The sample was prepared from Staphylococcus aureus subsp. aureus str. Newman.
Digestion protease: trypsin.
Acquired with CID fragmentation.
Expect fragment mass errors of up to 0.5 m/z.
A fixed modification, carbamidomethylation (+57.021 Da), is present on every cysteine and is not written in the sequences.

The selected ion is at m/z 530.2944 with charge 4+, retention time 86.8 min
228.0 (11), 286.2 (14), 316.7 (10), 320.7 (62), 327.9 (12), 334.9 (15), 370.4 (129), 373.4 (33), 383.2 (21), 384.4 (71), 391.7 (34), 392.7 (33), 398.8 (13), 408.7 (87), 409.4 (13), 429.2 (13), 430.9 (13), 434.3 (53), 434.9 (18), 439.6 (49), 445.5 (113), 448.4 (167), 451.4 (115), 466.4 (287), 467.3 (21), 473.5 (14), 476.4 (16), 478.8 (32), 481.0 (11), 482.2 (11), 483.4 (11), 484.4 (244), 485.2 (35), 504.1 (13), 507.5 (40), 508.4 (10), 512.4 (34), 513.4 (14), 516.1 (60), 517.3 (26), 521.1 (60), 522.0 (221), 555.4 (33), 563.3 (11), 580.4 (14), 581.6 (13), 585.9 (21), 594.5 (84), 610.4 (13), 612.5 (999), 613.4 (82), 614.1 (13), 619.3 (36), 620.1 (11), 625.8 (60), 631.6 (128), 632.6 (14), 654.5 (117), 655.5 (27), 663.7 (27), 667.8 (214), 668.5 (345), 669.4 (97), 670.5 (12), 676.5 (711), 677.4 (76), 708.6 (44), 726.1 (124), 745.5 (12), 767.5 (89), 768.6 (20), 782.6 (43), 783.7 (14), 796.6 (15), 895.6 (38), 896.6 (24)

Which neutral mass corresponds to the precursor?
2117.148 Da, the result of (m/z minus 1.00728) times 4.

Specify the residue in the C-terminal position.
Arginine, symbol R.

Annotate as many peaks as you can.
373.4 = y6^2 | 383.2 = b3 | 384.4 = b7^2 | 408.7 = y10^3 | 448.4 = b8^2 | 451.4 = y11^3 | 466.4 = y8^2 | 484.4 = y12^3 | 522.0 = y9-H2O^2 or y13^3 | 555.4 = b5 | 594.5 = b10^2 | 612.5 = y10^2 | 631.6 = y16^3 | 668.5 = b6 | 669.4 = b6 13C | 676.5 = y11^2 | 726.1 = y12^2 | 767.5 = b7 | 768.6 = b7 13C | 782.6 = y13^2 | 895.6 = b8 | 896.6 = b8 13C

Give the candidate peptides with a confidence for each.
IIRDGIVQYEGELDTLKR
Confidence in the match: 99%
Runners-up: n/a

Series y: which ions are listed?
y6, y8, y10, y11, y12, y13 and y16.

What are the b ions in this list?
b3, b5, b6, b7, b8 and b10.